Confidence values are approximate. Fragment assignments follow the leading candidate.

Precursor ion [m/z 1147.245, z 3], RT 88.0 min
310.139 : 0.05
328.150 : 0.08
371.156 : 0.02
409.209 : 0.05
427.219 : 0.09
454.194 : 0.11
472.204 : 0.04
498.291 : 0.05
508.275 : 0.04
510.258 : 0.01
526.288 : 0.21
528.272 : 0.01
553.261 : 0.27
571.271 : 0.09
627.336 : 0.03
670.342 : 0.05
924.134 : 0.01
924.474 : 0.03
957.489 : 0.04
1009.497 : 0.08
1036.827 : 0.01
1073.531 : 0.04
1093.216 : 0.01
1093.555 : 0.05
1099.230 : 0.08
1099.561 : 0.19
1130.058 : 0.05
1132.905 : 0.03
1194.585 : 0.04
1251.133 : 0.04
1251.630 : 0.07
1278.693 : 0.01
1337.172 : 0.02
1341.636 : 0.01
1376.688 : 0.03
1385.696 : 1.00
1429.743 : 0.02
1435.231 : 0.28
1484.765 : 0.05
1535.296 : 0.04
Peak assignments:
1429.743 y13
1009.497 y19++
1073.531 y20++
1130.058 y21++
1194.585 y22++
1251.133 y23++
1337.172 y25++
1385.696 y26++
1435.231 y27++
1484.765 y28++
1535.296 y29++
1099.230 y31+++
371.156 b3
472.204 b4
571.271 b5
670.342 b6
1376.688 y26-H2O++
454.194 b4-H2O
553.261 b5-H2O
310.139 int PET-H2O
328.150 int PET
427.219 int PETV
526.288 int PETVV
1099.561 y31+++ isotope
1251.630 y23++ isotope
Possible peptides:
  (carb)-TPETVVPTALELQPSTSTDRPVTSEPTSQATR: 0.90
Calculated mass: 3438.7114 Da
Matched intensity: 88%
Source protein: Mediator of DNA damage checkpoint protein 1 (MDC1, Q14676)
Protein positions: 1198-1229
Taxon: Homo sapiens
Neutral mass: 3438.713 Da
Order taken from the database: P2-E3, T8-A9, P14-D19, R20-R32

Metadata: Organism(s): Homo sapiens. Recorded for this sample: strain: U2OS; treatment: hydroxyurea; time: 24 h; extract: His10-SUMO-2 conjugate purification (denaturing). The proteins underwent trypsin digestion. Fragmented by HCD.